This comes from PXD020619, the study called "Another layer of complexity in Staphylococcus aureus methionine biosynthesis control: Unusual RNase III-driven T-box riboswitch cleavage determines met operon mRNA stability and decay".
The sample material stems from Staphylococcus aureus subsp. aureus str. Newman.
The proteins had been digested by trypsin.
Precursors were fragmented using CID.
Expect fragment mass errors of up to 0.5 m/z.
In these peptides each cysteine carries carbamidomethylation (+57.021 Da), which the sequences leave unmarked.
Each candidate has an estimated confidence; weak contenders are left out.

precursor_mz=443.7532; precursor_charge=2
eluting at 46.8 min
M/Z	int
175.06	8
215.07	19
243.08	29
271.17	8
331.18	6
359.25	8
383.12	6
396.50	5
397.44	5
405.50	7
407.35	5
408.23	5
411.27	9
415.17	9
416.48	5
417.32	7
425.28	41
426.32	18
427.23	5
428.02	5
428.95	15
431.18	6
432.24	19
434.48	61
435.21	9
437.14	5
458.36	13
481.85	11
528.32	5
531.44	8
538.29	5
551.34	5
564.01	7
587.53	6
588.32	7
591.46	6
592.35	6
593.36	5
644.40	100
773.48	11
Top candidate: IEGEVALR
Match confidence: 0.99
Runners-up: none found
Theoretical neutral mass: 885.4920 Da
Mass error: -0.2 ppm
Cleavages seen: 6 of 7
From protein: DNA ligase (ligA, A6QID2)
Residues: 411-418
Observed mass: 885.492 Da
Stretches of unproven order: A6-L7
Peak assignments:
175.06,y1
215.07,a2
243.08,b2
271.17,y2-NH3
359.25,y3
411.27,b4-H2O
434.48,precursor-H2O^2+
458.36,y4
528.32,b5
587.53,y5
644.40,y6
773.48,y7